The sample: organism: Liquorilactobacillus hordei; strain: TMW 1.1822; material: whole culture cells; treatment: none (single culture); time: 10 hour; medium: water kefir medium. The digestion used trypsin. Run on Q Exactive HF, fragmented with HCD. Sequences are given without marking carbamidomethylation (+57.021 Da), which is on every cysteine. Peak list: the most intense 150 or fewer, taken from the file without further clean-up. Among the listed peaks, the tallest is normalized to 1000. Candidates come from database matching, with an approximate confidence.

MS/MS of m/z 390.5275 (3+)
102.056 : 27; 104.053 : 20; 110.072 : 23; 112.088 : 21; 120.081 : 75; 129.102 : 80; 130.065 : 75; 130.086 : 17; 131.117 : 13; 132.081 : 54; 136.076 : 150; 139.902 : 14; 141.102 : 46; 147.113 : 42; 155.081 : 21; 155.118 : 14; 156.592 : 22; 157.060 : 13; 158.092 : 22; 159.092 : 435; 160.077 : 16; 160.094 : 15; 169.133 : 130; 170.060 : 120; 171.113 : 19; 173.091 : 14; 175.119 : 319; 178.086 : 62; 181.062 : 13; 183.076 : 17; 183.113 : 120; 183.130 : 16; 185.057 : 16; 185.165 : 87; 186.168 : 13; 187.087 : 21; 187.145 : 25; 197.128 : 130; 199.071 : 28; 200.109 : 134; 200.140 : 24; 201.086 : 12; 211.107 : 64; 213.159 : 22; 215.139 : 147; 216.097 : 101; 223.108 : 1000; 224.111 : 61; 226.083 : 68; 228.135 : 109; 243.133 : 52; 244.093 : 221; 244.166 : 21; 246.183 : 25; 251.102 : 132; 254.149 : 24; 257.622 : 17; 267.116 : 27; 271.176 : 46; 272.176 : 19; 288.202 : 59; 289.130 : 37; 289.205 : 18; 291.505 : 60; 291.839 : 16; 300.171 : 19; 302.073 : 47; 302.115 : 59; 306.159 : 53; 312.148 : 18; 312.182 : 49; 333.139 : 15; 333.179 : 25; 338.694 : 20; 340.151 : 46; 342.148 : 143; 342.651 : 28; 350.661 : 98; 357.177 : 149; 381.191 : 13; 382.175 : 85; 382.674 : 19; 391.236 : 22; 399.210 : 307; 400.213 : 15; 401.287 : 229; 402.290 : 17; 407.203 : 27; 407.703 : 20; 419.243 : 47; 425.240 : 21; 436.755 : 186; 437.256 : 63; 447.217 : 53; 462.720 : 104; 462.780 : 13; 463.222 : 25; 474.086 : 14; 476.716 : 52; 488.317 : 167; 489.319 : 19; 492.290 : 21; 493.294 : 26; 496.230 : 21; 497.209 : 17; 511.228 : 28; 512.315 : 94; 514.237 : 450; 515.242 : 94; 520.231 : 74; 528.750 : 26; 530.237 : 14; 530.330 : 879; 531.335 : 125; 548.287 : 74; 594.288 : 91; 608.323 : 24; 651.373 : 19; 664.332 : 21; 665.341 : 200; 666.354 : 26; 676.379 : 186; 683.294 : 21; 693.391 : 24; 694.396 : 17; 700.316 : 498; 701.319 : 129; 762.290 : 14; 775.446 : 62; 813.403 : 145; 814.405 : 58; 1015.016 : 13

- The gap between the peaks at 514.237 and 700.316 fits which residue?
  The residue matching the gap of 186.079 is tryptophan (W), residue mass 186.079.

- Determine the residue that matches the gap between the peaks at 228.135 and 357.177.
  Between the peaks lies a gap of 129.042, matching glutamate (E), for which the residue mass is 129.043.

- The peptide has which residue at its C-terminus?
  The residue is arginine (R).

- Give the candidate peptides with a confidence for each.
  LNELWDSHR
Posterior probability: 99%

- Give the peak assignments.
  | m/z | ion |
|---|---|
| 102.056 | imm. E |
| 110.072 | imm. H |
| 112.088 | imm. R-NH3 |
| 156.592 | y2++ |
| 158.092 | y1-NH3 |
| 159.092 | imm. W |
| 160.094 | imm. W iso1 |
| 175.119 | y1 |
| 200.109 | y3++ |
| 200.140 | a2 |
| 211.107 | b2-NH3 |
| 228.135 | b2 |
| 257.622 | y4++ |
| 340.151 | b3-NH3 |
| 342.148 | y5-NH3++ |
| 342.651 | y5-NH3++ iso1 |
| 350.661 | y5++ |
| 357.177 | b3 |
| 399.210 | y3 |
| 400.213 | y3 iso1 |
| 407.203 | y6++ |
| 407.703 | y6++ iso1 |
| 462.720 | y7-H2O++ |
| 463.222 | y7-H2O++ iso1 |
| 496.230 | y4-H2O |
| 497.209 | y4-NH3 |
| 514.237 | y4 |
| 515.242 | y4 iso1 |
| 520.231 | y8-NH3++ |
| 528.750 | y8++ |
| 683.294 | y5-NH3 |
| 700.316 | y5 |
| 701.319 | y5 iso1 |
| 813.403 | y6 |
| 814.405 | y6 iso1 |

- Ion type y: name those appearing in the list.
  y1, y2, y3, y4, y5, y6 and y8.

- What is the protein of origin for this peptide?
  Mannose-6-phosphate isomerase (BSQ49_07100, A0A3Q8CXP9, Liquorilactobacillus hordei), residues 61 to 69.